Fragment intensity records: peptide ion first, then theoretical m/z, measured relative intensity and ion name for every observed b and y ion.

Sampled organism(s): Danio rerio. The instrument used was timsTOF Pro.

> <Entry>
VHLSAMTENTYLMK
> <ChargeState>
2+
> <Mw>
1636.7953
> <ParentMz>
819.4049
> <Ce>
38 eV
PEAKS
(350.219) 100 [b3+]
(237.135) 61 [b2+]
(1288.591) 32 [y11+]
(437.251) 19 [b4+]
(508.288) 16 [b5+]
(278.153) 15 [y2+]
(999.482) 13 [y8+]
(898.434) 13 [y7+]
(554.301) 10 [y4+]
(391.237) 7 [y3+]
(639.328) 7 [b6+]
(740.376) 4 [b7+]
(769.391) 4 [y6+]
(1401.675) 4 [y12+]
(147.113) 4 [y1+]
(1201.559) 3 [y10+]
(655.348) 3 [y5+]
(1084.509) 3 [b10+]
(1247.573) 3 [b11+]
(869.419) 2 [b8+]
(983.461) 2 [b9+]
(1130.522) 2 [y9+]
(1491.697) 2 [b13+]
(1538.734) 1 [y13+]
(1360.657) 1 [b12+]

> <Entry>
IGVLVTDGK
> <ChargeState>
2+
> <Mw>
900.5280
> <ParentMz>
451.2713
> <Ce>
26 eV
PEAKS
(420.209) 100 [y4+]
(519.277) 90 [y5+]
(632.361) 37 [y6+]
(270.181) 32 [b3+]
(319.161) 30 [y3+]
(788.451) 27 [y8+]
(731.430) 21 [y7+]
(383.265) 13 [b4+]
(204.134) 9 [y2+]
(482.334) 6 [b5+]

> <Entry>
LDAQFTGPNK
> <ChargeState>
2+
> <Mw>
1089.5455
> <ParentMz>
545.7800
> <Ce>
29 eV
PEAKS
(663.346) 100 [y6+]
(261.156) 85 [y2+]
(428.214) 76 [b4+]
(862.442) 67 [y8+]
(977.469) 62 [y9+]
(358.208) 49 [y3+]
(229.118) 35 [b2+]
(415.230) 35 [y4+]
(575.282) 34 [b5+]
(516.278) 29 [y5+]
(830.404) 24 [b8+]
(300.155) 18 [b3+]
(791.405) 11 [y7+]

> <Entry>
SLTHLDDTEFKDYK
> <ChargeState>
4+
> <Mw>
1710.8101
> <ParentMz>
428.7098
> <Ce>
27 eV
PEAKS
(552.314) 100 [b5+]
(310.176) 85 [y2+]
(425.203) 62 [y3+]
(705.830) 55 [y11++]
(637.301) 50 [y10++]
(700.366) 46 [y5+]
(782.368) 36 [b7+]
(334.174) 34 [b6++]
(1160.511) 29 [y9+]
(756.354) 28 [y12++]
(553.298) 24 [y4+]
(829.409) 23 [y6+]
(930.457) 20 [y7+]
(783.360) 11 [b13++]
(442.211) 9 [b8++]
(667.341) 9 [b6+]
(1012.458) 9 [b9+]
(1045.484) 9 [y8+]

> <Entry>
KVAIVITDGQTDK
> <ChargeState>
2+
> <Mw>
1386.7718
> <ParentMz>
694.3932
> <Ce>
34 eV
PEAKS
(511.360) 100 [b5+]
(764.342) 60 [y7+]
(299.208) 52 [b3+]
(548.267) 50 [y5+]
(412.292) 46 [b4+]
(1259.684) 41 [y12+]
(624.444) 37 [b6+]
(1160.616) 35 [y11+]
(1025.599) 34 [b10+]
(491.246) 34 [y4+]
(877.426) 30 [y8+]
(363.187) 22 [y3+]
(840.519) 21 [b8+]
(663.294) 18 [y6+]
(976.495) 14 [y9+]
(262.140) 13 [y2+]
(1089.579) 6 [y10+]
(725.492) 5 [b7+]

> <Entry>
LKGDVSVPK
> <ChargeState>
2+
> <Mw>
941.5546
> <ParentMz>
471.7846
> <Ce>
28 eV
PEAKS
(701.383) 100 [y7+]
(829.478) 76 [y8+]
(343.234) 71 [y3+]
(513.303) 70 [b5+]
(414.235) 56 [b4+]
(644.361) 42 [y6+]
(244.166) 39 [y2+]
(529.334) 30 [y5+]
(699.404) 23 [b7+]
(796.456) 17 [b8+]
(600.335) 15 [b6+]

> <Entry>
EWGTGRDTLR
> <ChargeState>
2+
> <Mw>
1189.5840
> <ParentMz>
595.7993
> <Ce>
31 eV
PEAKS
(504.278) 100 [y4+]
(389.251) 91 [y3+]
(903.396) 84 [b8+]
(288.203) 70 [y2+]
(802.348) 68 [b7+]
(1016.480) 61 [b9+]
(660.379) 58 [y5+]
(687.321) 56 [b6+]
(531.220) 47 [b5+]
(316.129) 44 [b2+]
(875.469) 38 [y8+]
(818.448) 28 [y7+]
(717.400) 14 [y6+]

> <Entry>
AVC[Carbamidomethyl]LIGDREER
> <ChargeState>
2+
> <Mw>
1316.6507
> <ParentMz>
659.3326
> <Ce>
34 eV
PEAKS
(331.143) 100 [b3+]
(304.162) 83 [y2+]
(589.305) 61 [y4+]
(614.333) 48 [b6+]
(433.204) 44 [y3+]
(444.228) 38 [b4+]
(1147.552) 27 [y9+]
(557.312) 23 [b5+]
(1143.546) 19 [b10+]
(874.438) 17 [y7+]
(987.522) 16 [y8+]
(1014.504) 16 [b9+]
(885.461) 9 [b8+]
(729.360) 9 [b7+]
(761.354) 9 [y6+]

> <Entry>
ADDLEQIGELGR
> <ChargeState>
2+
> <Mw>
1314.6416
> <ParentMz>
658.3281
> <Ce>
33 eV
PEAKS
(644.373) 100 [y6+]
(772.431) 86 [y7+]
(531.289) 82 [y5+]
(901.474) 66 [y8+]
(672.284) 55 [b6+]
(1084.516) 45 [b10+]
(345.224) 44 [y3+]
(544.225) 42 [b5+]
(302.098) 32 [b3+]
(785.368) 27 [b7+]
(842.389) 23 [b8+]
(415.182) 17 [b4+]
(1129.585) 15 [y10+]
(474.267) 7 [y4+]

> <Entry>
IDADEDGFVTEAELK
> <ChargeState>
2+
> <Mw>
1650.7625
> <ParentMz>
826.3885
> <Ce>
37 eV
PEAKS
(415.182) 100 [b4+]
(659.252) 75 [b6+]
(544.225) 73 [b5+]
(690.367) 58 [y6+]
(993.525) 58 [y9+]
(260.197) 56 [y2+]
(789.435) 55 [y7+]
(460.277) 44 [y4+]
(589.319) 43 [y5+]
(936.504) 43 [y8+]
(300.155) 42 [b3+]
(1192.500) 40 [b11+]
(389.239) 36 [y3+]
(1108.552) 32 [y10+]
(863.342) 31 [b8+]
(229.118) 31 [b2+]
(1063.458) 24 [b10+]
(1423.659) 20 [y13+]
(1352.622) 10 [y12+]
(962.410) 9 [b9+]
(1237.595) 9 [y11+]
(716.273) 8 [b7+]

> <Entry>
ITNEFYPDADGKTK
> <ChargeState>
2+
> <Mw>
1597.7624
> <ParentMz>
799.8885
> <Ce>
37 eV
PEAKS
(831.421) 100 [y8+]
(433.277) 74 [y4+]
(458.225) 57 [b4+]
(768.356) 48 [b6+]
(994.484) 46 [y9+]
(548.304) 45 [y5+]
(605.293) 43 [b5+]
(248.160) 40 [y2+]
(329.182) 31 [b3+]
(619.341) 30 [y6+]
(376.255) 25 [y3+]
(1384.638) 23 [y12+]
(1141.552) 18 [y10+]
(1270.595) 10 [y11+]
(734.368) 9 [y7+]